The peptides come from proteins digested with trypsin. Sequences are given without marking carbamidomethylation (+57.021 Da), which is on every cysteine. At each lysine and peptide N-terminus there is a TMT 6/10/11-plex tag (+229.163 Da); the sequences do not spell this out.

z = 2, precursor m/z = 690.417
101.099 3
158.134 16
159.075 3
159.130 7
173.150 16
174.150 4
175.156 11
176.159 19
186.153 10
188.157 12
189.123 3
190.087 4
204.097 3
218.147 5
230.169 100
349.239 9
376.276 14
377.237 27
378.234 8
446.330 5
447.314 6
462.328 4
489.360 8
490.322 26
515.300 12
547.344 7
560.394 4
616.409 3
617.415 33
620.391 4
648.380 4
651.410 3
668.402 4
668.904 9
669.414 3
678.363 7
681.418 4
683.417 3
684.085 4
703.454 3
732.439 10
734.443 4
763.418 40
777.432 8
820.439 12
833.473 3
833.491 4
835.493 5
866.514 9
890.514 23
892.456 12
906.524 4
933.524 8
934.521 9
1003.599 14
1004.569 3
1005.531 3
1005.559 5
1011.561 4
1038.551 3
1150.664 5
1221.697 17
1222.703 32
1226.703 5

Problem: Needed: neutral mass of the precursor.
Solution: The expression (m/z − 1.00728) × 2 evaluates to 1378.819 Da.

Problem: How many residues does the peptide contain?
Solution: Residue count: 9.

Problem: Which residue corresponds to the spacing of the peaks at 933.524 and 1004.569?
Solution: With a residue mass of 71.037, alanine (A) matches the gap of 71.045.

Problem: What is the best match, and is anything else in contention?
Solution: FLGTDGLAK
ID confidence: confident, 99%

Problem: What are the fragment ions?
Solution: 376.276 y1, 447.314 y2, 560.394 y3, 617.415 y4, 732.439 y5, 833.491 y6, 890.514 y7, 1003.599 y8, 377.237 b1, 490.322 b2, 547.344 b3, 763.418 b5, 820.439 b6, 933.524 b7, 1004.569 b8, 349.239 a1, 462.328 a2, 681.418 parent-H2O^2, 230.169 intact tag, 934.521 b7 iso1

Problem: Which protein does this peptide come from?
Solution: Heat shock protein 70E (HaLaN_10681, A0A699YWK3, Haematococcus lacustris), residues 49 to 57 (shared; other genes: 1).

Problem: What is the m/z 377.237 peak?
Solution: The ion b1 gives the peak at m/z 377.237; it corresponds to the first residue (F), charge 1+.

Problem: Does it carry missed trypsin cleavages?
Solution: The peptide contains none.

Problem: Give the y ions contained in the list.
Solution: y1, y2, y3, y4, y5, y6, y7 and y8.